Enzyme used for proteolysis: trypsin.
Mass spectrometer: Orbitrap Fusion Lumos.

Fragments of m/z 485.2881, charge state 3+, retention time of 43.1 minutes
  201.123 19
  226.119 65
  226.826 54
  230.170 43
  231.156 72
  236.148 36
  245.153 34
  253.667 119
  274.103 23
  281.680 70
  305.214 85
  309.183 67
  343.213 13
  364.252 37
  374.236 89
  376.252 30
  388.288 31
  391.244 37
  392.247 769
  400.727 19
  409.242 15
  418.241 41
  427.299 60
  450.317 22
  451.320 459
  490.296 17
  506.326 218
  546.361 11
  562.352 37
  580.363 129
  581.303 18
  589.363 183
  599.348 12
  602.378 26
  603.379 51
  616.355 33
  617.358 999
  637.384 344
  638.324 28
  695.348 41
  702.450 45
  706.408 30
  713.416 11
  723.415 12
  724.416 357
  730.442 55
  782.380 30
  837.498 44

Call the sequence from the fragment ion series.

The uncharged mass of the precursor at m/z 485.2881 (3+) is 1452.842 Da.

y series from the C-terminal end, starting value H2O + H+ (19.018):
y1 451.320: +432.302 = K(+304.21)
y2 580.363: +129.043 = E
y3 637.384: +57.021 = G
y4 724.416: +87.032 = S
y5 837.498: +113.082 = L/I
Remaining mass between the last y ion and MH+: 616.35 = residues not identified by this step

Start at 1.007 (a proton) and follow the b series from the N-terminus:
b1 392.247: +391.240 = S with the terminal +304.21
b3 617.358: +225.111 = maybe P + Q; order not shown
b4 730.442: +113.084 = L/I

That gives [TMTpro]-S[gap 225.111]LSGEK[TMTpro]; these steps do not settle the rest. Each L may be isoleucine.

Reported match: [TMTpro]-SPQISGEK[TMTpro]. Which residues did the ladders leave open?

225.111 Da is PQ, whose residues add up to 225.111.
Calculated mass 1452.843 Da; observed 1452.842 Da.

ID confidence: 0.99
Explained peaks: b3 at 617.358, b1 at 392.247, y1 at 451.320, y4 at 724.416, y3 at 637.384, a3 at 589.363, y2 at 580.363, cleaved tag at 305.214, y2-H2O++ at 281.680, int PQ at 226.119, b4 at 730.442, a4 at 702.450, y5 at 837.498, y2-H2O at 562.352, a1 at 364.252, y4-H2O at 706.408, int SGE at 274.103, int IS at 201.123, b3-H2O at 599.348, b4-NH3 at 713.416
Probable second peptide in the scan: [TMTpro]-ALGGASGGYTAAR/3 at m/z 485.93, with y4 at 418.241, b3 at 546.361, y5 at 581.303, b4 at 603.379, y6 at 638.324, y7 at 695.348, y8 at 782.380